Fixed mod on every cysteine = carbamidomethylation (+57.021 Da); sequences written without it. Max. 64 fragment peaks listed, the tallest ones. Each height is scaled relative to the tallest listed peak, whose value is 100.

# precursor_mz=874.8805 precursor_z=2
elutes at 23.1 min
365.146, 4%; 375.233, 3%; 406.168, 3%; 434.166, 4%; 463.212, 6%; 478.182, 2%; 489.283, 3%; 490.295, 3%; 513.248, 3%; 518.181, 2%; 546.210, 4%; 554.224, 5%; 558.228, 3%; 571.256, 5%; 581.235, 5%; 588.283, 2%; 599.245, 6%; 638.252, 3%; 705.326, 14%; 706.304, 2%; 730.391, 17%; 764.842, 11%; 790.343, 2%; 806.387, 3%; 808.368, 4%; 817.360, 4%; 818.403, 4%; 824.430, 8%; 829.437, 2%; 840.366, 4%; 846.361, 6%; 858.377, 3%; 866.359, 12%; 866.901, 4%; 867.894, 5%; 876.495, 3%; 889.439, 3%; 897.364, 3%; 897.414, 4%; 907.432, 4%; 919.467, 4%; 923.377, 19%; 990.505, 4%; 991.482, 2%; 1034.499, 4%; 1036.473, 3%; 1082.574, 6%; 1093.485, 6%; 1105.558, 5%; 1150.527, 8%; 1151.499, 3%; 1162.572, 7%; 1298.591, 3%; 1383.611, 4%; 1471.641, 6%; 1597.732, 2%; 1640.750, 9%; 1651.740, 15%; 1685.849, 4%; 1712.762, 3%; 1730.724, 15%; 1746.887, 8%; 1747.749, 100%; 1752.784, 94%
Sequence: GYGSSFGGLGCGCNSIR
Probability correct: 0.99
Modifications: only the fixed ones
Formula: C71H109N23O25S2
Mass error: +3.3 ppm
Bond coverage: 11 of 16
Residues the ladder does not order: S5-F6, C11-C13, S15-R17
Assignments: 365.146 is b4, 375.233 is y3, 434.166 is b5-H2O, 489.283 is y4, 581.235 is b6-H2O, 599.245 is b6, 638.252 is b7-H2O, 764.842 is y15²⁺, 808.368 is b9-H2O, 846.361 is y16²⁺, 866.359 is y7, 923.377 is y8, 1036.473 is y9, 1093.485 is y10, 1150.527 is y11, 1471.641 is y14

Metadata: The sample was obtained from Mus musculus. Proteins interacting with YBX1 were immunoprecipitated from total lysate of mouse bone marrow myeloma cells using a YBX1 antibody and identified by mass spectrometry. Conditions of this sample: material: bone marrow myeloma cells; treatment: immunoprecipitation with anti-YBX1 antibody; extract: YBX1 immunoprecipitate, in-gel trypsin digest. Proteins were digested with trypsin. Spectra from Q Exactive HF, fragmentation method CID.